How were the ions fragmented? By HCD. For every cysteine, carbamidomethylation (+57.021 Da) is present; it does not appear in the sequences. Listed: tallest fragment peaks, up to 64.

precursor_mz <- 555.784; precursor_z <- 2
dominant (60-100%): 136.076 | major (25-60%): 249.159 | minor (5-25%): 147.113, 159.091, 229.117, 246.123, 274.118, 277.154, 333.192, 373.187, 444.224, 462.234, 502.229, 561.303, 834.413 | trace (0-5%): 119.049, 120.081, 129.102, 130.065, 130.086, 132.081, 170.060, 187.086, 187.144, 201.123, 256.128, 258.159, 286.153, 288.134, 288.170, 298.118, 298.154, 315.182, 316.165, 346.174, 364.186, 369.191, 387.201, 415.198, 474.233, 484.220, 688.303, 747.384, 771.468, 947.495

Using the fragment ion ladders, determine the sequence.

Precursor: m/z 555.784; charge: 2+; neutral mass: 1109.553 Da.

Reading the y ions from the C-terminus, with water plus a proton (19.018) as the start:
y1 147.113: +128.095 = K
y2 333.192: +186.079 = W
y3 462.234: +129.042 = E
y4 561.303: +99.069 = V
y5 747.384: +186.081 = W
y6 834.413: +87.029 = S
y7 947.495: +113.082 = L/I
Mass difference, last y ion to MH+: 163.07 = Y

Beginning at a proton (1.007), read the b ions from the N-terminus:
b2 277.154: +276.147 = tentatively L/I + Y, order unknown
b3 364.186: +87.032 = S

The assignment is YLSWVEWK, and calculation gives its mass as 1109.555 Da. Telling L from I takes more than these masses.

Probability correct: 0.99
Peaks accounted for: 136.08: imm(Y); 249.16: a2; 333.19: y2; 834.41: y6; 274.12: internal-SW; 444.22: y3-H2O; 277.15: b2; 159.09: imm(W); 561.30: y4; 462.23: y3; 147.11: y1; 373.19: internal-SWV; 502.23: internal-SWVE; 229.12: internal-VE; 246.12: internal-SW-CO; 129.10: y1-H2O; 747.38: y5; 201.12: internal-LS; 130.09: y1-NH3; 947.50: y7; 316.17: y2-NH3; 415.20: internal-WVE; 315.18: y2-H2O; 258.16: internal-WV-CO; 286.15: internal-WV; 364.19: b3; 346.17: b3-H2O; 369.19: internal-LSW-H2O; 387.20: internal-LSW